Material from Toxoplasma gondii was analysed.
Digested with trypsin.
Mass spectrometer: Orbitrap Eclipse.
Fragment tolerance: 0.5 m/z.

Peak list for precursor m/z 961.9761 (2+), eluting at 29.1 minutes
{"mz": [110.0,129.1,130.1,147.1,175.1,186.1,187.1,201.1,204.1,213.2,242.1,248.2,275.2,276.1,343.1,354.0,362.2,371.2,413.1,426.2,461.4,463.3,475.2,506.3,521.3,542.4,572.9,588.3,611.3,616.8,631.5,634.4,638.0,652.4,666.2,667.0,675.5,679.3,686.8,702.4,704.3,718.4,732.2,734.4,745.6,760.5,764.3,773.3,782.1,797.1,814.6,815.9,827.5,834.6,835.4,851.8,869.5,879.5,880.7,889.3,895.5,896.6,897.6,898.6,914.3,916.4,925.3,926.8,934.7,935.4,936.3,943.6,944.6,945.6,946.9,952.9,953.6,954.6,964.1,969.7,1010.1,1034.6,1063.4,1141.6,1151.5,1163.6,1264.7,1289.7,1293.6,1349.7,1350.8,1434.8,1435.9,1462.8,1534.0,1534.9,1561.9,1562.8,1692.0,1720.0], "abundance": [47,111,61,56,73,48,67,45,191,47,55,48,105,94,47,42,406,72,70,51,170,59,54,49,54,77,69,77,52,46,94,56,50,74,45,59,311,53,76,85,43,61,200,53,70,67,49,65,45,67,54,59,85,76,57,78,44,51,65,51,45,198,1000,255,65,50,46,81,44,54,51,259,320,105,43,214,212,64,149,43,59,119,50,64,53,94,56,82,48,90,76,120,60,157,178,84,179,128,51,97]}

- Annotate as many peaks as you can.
  y1 +K: 147.1
y2 +G: 204.1
y3 +A: 275.2
y4 +S: 362.2
y5 +V: 461.4
y7 +GL: 631.5
y8 +E: 760.5
b4: 542.4
b6 +YE: 834.6
b8 +EA: 1034.6
b9 +E: 1163.6
b11 +EG: 1349.7
b11 2+: 675.5
b12 +L: 1462.8
b12 2+: 732.2
b13 +V: 1561.9
b15 +SA: 1720.0
y10-NH3: 943.6
a10: 1264.7
a12: 1434.8
y1-H2O or a1: 129.1
precursor-H2O 2+: 952.9
b11 isotope: 1350.8
b13 isotope: 1562.8

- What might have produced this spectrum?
  RKQEYEEAEEGLVSAGK, 0.99

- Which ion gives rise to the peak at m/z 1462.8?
  At m/z 1462.8: b12, corresponding to the first 12 residues (RKQEYEEAEEGL), charge 1+.

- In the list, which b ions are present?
  b4, b6, b8, b9, b11, b12, b13 and b15.

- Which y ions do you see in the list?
  y1, y2, y3, y4, y5, y7 and y8.

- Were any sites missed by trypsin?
  2, C-terminal to R1 and K2.